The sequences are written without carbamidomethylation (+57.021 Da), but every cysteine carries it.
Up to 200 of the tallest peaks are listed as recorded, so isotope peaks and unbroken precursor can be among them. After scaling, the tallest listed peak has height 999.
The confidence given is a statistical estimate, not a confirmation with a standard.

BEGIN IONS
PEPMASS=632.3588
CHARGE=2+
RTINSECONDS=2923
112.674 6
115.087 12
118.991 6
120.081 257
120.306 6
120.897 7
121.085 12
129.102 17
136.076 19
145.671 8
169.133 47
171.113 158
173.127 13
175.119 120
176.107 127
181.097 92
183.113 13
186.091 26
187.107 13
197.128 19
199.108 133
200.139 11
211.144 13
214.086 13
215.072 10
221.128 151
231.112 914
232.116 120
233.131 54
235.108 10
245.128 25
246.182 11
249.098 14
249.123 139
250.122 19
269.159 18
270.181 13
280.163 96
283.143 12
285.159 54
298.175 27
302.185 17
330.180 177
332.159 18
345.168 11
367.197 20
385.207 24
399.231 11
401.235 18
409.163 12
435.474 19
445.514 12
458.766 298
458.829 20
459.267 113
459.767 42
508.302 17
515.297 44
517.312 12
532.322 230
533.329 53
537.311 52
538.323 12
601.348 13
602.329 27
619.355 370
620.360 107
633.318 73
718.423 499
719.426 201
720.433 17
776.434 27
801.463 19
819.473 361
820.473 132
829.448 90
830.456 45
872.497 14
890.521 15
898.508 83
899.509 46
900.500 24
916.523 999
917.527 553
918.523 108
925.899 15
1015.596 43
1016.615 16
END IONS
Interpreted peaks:
y1 +R 175.119
y4 +PFL 532.322
y5 +S 619.355
y6 +V 718.423
y7 +T 819.473
y8 +P 916.523
y8 2+ 458.766
y9 +V 1015.596
y9 2+ 508.302
b2 +FT 249.123
b8 829.448
y4-NH3 515.297
y5-H2O 601.348
y5-NH3 602.329
y7-H2O 801.463
y7-H2O 2+ 401.235
y8-H2O 898.508
b2-H2O 231.112
b3-H2O 330.180
a2 221.128
int. VP-CO 169.133
int. PT-CO 171.113
int. PT-H2O 181.097
int. VS 187.107
int. VP 197.128
int. PT 199.108
int. PF 245.128
int. TVP-H2O 280.163
int. TVP 298.175
int. SPF 332.159
int. PTVS 385.207
imm. F 120.081
imm. F isotope 121.085
b2-H2O isotope 232.116
y8 2+ isotope 459.267
y8 2+ 2nd isotope 459.767
y4 isotope 533.329
y5 isotope 620.360
y6 isotope 719.426
y6 2nd isotope 720.433
y7 isotope 820.473
b8 isotope 830.456
y8-H2O isotope 899.509
y8 isotope 917.527
y8 2nd isotope 918.523
Rank 1: FTVPTVSPFLR - 99%
Mods: none
Mass error: +0.6 ppm
Explained intensity: 89%
Bond coverage: 8 of 10
Protein: Ectonucleoside triphosphate diphosphohydrolase 7 (ENTPD7, Q9NQZ7)
Protein positions: 16-26
Species: Homo sapiens
Measured neutral mass: 1262.703 Da

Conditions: The material is from Homo sapiens. Peptide fragmentation: HCD.